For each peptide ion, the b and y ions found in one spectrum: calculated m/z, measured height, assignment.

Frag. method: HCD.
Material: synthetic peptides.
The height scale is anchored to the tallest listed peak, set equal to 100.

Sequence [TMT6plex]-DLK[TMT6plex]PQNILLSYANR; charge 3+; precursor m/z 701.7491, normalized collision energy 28
peak_mz 175.119; I 23; annotation y_1
peak_mz 289.162; I 4; annotation y_2
peak_mz 345.197; I 25; annotation b_1
peak_mz 360.199; I 5; annotation y_3
peak_mz 408.273; I 100; annotation b_3 2+
peak_mz 456.800; I 5; annotation b_4 2+
peak_mz 458.281; I 5; annotation b_2
peak_mz 520.829; I 20; annotation b_5 2+
peak_mz 523.262; I 5; annotation y_4
peak_mz 577.850; I 45; annotation b_6 2+
peak_mz 610.294; I 23; annotation y_5
peak_mz 634.392; I 91; annotation b_7 2+
peak_mz 644.854; I 12; annotation y_11 2+
peak_mz 690.934; I 87; annotation b_8 2+
peak_mz 723.378; I 37; annotation y_6
peak_mz 747.476; I 46; annotation b_9 2+
peak_mz 790.992; I 19; annotation b_10 2+
peak_mz 815.539; I 11; annotation b_3
peak_mz 823.483; I 10; annotation y_12 2+
peak_mz 836.462; I 35; annotation y_7
peak_mz 880.025; I 18; annotation y_13 2+
peak_mz 908.043; I 10; annotation b_12 2+
peak_mz 965.064; I 14; annotation b_13 2+
peak_mz 1063.589; I 5; annotation y_9
peak_mz 1288.701; I 21; annotation y_11

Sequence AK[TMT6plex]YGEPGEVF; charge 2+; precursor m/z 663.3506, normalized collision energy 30
peak_mz 166.086; I 9; annotation y_1
peak_mz 265.155; I 15; annotation y_2
peak_mz 389.718; I 3; annotation b_5 2+
peak_mz 429.302; I 13; annotation b_2
peak_mz 438.245; I 11; annotation b_6 2+
peak_mz 466.756; I 11; annotation b_7 2+
peak_mz 531.277; I 48; annotation b_8 2+
peak_mz 548.271; I 32; annotation y_5
peak_mz 580.811; I 17; annotation b_9 2+
peak_mz 592.366; I 8; annotation b_3
peak_mz 649.387; I 9; annotation b_4
peak_mz 778.430; I 100; annotation b_5
peak_mz 932.504; I 4; annotation b_7
peak_mz 1061.547; I 22; annotation b_8
peak_mz 1160.615; I 2; annotation b_9

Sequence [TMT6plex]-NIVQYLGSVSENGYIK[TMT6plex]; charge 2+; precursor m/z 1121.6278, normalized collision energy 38
peak_mz 344.213; I 96; annotation b_1
peak_mz 376.276; I 73; annotation y_1
peak_mz 457.297; I 100; annotation b_2
peak_mz 489.360; I 35; annotation y_2
peak_mz 556.366; I 75; annotation b_3
peak_mz 652.423; I 9; annotation y_3
peak_mz 684.424; I 87; annotation b_4
peak_mz 709.445; I 26; annotation y_4
peak_mz 823.488; I 22; annotation y_5
peak_mz 847.488; I 50; annotation b_5
peak_mz 952.530; I 9; annotation y_6
peak_mz 960.572; I 24; annotation b_6
peak_mz 1017.593; I 16; annotation b_7
peak_mz 1039.562; I 27; annotation y_7
peak_mz 1104.625; I 14; annotation b_8
peak_mz 1138.631; I 7; annotation y_8
peak_mz 1203.693; I 6; annotation b_9
peak_mz 1225.663; I 9; annotation y_9
peak_mz 1282.684; I 28; annotation y_10
peak_mz 1395.768; I 14; annotation y_11

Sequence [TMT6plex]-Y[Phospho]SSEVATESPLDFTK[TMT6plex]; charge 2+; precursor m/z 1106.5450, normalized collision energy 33
peak_mz 376.276; I 60; annotation y_1
peak_mz 473.200; I 22; annotation b_1
peak_mz 477.323; I 28; annotation y_2
peak_mz 560.232; I 12; annotation b_2
peak_mz 624.392; I 100; annotation y_3
peak_mz 647.264; I 5; annotation b_3
peak_mz 739.419; I 24; annotation y_4
peak_mz 776.307; I 44; annotation b_4
peak_mz 852.503; I 6; annotation y_5
peak_mz 875.375; I 55; annotation b_5
peak_mz 946.412; I 41; annotation b_6
peak_mz 949.556; I 60; annotation y_6
peak_mz 1036.588; I 44; annotation y_7
peak_mz 1047.460; I 7; annotation b_7
peak_mz 1165.630; I 17; annotation y_8
peak_mz 1176.502; I 25; annotation b_8
peak_mz 1263.534; I 15; annotation b_9
peak_mz 1266.678; I 31; annotation y_9
peak_mz 1337.715; I 39; annotation y_10
peak_mz 1436.783; I 12; annotation y_11
peak_mz 1473.671; I 7; annotation b_11
peak_mz 1565.826; I 7; annotation y_12
peak_mz 1588.698; I 29; annotation b_12
peak_mz 1735.766; I 5; annotation b_13
peak_mz 1739.890; I 9; annotation y_14

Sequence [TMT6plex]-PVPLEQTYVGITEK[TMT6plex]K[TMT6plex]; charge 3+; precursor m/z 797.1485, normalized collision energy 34
peak_mz 327.223; I 4; annotation b_1
peak_mz 367.270; I 15; annotation y_2 2+
peak_mz 376.276; I 30; annotation y_1
peak_mz 426.291; I 100; annotation b_2
peak_mz 431.792; I 4; annotation y_3 2+
peak_mz 482.316; I 14; annotation y_4 2+
peak_mz 538.858; I 7; annotation y_5 2+
peak_mz 567.368; I 29; annotation y_6 2+
peak_mz 616.903; I 18; annotation y_7 2+
peak_mz 636.428; I 14; annotation b_4
peak_mz 698.434; I 10; annotation y_8 2+
peak_mz 733.534; I 13; annotation y_2
peak_mz 748.958; I 7; annotation y_9 2+
peak_mz 765.471; I 30; annotation b_5
peak_mz 812.987; I 14; annotation y_10 2+
peak_mz 862.576; I 10; annotation y_3
peak_mz 877.509; I 9; annotation y_11 2+
peak_mz 893.529; I 11; annotation b_6
peak_mz 934.051; I 3; annotation y_12 2+
peak_mz 963.624; I 28; annotation y_4
peak_mz 982.577; I 69; annotation y_13 2+
peak_mz 994.577; I 13; annotation b_7
peak_mz 1007.585; I 5; annotation b_14 2+
peak_mz 1032.111; I 4; annotation y_14 2+
peak_mz 1076.708; I 5; annotation y_5
peak_mz 1133.729; I 30; annotation y_6
peak_mz 1157.640; I 6; annotation b_8
peak_mz 1232.798; I 10; annotation y_7
peak_mz 1256.709; I 4; annotation b_9
peak_mz 1313.730; I 6; annotation b_10

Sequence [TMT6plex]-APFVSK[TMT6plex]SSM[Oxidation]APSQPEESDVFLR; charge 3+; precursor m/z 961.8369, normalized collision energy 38
peak_mz 175.119; I 40; annotation y_1
peak_mz 288.203; I 6; annotation y_2
peak_mz 301.207; I 100; annotation b_1
peak_mz 398.260; I 3; annotation b_2
peak_mz 435.271; I 9; annotation y_3
peak_mz 534.340; I 58; annotation y_4
peak_mz 544.847; I 11; annotation b_6 2+
peak_mz 545.328; I 15; annotation b_3
peak_mz 588.363; I 9; annotation b_7 2+
peak_mz 631.879; I 16; annotation b_8 2+
peak_mz 644.397; I 11; annotation b_4
peak_mz 649.367; I 5; annotation y_5
peak_mz 705.397; I 7; annotation b_9 2+
peak_mz 731.429; I 4; annotation b_5
peak_mz 736.399; I 13; annotation y_6
peak_mz 740.915; I 7; annotation b_10 2+
peak_mz 832.958; I 1; annotation b_12 2+
peak_mz 896.987; I 4; annotation b_13 2+
peak_mz 994.484; I 3; annotation y_8
peak_mz 1074.556; I 2; annotation b_16 2+
peak_mz 1091.537; I 23; annotation y_9
peak_mz 1219.595; I 2; annotation y_10
peak_mz 1262.751; I 2; annotation b_8
peak_mz 1306.627; I 3; annotation y_11
peak_mz 1403.680; I 15; annotation y_12
peak_mz 1474.717; I 3; annotation y_13